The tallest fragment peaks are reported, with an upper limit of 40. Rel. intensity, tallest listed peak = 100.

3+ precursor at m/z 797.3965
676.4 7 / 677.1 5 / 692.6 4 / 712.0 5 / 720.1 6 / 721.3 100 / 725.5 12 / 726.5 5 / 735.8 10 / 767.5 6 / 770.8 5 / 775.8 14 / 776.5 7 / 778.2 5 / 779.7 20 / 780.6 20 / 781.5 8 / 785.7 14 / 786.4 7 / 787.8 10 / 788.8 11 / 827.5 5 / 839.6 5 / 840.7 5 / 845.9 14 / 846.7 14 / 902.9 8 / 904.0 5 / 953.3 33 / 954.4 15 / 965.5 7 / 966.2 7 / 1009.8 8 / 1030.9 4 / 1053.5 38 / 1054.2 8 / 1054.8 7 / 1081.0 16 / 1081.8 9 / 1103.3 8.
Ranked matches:
* DAVSITLIQSGDHILNM[Oxidation]FDER (prob. 0.90)
Modified residues: oxidation on M17
Calculated monoisotopic mass: 2389.1584 Da
Precursor mass error: +3.9 ppm
Share of listed intensity explained: 26%
Bond coverage: 6 of 20
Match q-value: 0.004
Source protein: NADH:ubiquinone reductase (non-electrogenic) (SELMODRAFT_107483, D8S3E1)
Position in protein: 226-246
Neutral mass: 2389.168 Da
Ions assigned: 725.5 is y12++, 780.6 is y13-H2O++, 827.5 is y6+, 839.6 is b16++, 845.9 is y14++, 953.3 is y16++, 1053.5 is y8+

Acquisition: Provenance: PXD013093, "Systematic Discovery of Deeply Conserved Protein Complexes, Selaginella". The sample was obtained from Selaginella moellendorffii. Co-fractionation mass spectrometry of a native protein extract from the spike moss Selaginella moellendorffii to discover conserved protein complexes. One extract from green tissue was separated by size exclusion chromatography and by a triple-column ion exchange series, and each fraction was analysed by LC-MS/MS. Experimental condition: run type: fraction series; material: green tissue; extract: native protein extract, size exclusion chromatography; fraction: SEC fraction 12. The protease used was trypsin. Which instrument? Orbitrap Fusion Lumos. The fragment scans are low resolution (about ±0.5 m/z).